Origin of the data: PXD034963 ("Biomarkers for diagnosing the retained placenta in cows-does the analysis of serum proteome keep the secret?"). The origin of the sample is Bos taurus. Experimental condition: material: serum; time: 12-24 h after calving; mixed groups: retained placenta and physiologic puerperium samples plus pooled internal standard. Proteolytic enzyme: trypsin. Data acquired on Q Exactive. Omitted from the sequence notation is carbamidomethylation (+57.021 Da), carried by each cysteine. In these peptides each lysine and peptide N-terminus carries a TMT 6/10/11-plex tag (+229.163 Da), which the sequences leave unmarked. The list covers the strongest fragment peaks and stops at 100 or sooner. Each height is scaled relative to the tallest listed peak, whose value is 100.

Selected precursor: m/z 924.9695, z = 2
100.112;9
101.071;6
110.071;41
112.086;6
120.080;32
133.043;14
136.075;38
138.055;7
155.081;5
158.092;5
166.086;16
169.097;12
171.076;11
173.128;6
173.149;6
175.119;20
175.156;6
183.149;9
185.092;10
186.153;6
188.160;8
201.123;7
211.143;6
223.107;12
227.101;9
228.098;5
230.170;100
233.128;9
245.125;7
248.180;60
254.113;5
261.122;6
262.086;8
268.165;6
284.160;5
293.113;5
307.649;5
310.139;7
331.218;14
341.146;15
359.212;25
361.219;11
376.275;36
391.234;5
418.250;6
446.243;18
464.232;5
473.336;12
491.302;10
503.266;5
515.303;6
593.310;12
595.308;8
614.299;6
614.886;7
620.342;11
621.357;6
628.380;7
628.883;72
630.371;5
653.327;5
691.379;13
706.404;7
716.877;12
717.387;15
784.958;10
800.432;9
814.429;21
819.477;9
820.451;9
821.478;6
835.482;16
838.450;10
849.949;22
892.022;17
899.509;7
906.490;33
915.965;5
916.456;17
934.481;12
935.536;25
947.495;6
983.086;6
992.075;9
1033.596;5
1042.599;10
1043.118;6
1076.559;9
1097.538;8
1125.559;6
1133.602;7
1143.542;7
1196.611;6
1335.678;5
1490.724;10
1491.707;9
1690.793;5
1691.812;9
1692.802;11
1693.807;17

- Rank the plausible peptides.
  1. ESFLNNYVYEVSR - 0.99

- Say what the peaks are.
  230.17 intact tag | 136.08 immonium Y | 906.49 a6 | 120.08 immonium F | 359.21 b1 | 175.12 y1 | 446.24 b2 | 916.46 p-NH3^2 | 331.22 a1 | 934.48 b6 | 593.31 b3 | 361.22 y3 | 1490.72 y12 | 1097.54 b7 | 245.13 y2-NH3 | 1143.54 y9 | 706.40 b4 | 112.09 immonium R-NH3 | 418.25 a2 | 1196.61 b8 | 158.09 y1-NH3 | 915.97 p-H2O^2 | 653.33 y5
Likely also present: SHCIAEVEKDAIPENLPPLTADFAEDK (4+, m/z 924.99): 376.28 y1 | 491.30 y2 | 620.34 y3 | 691.38 y4 | 838.45 y5 | 1125.56 y8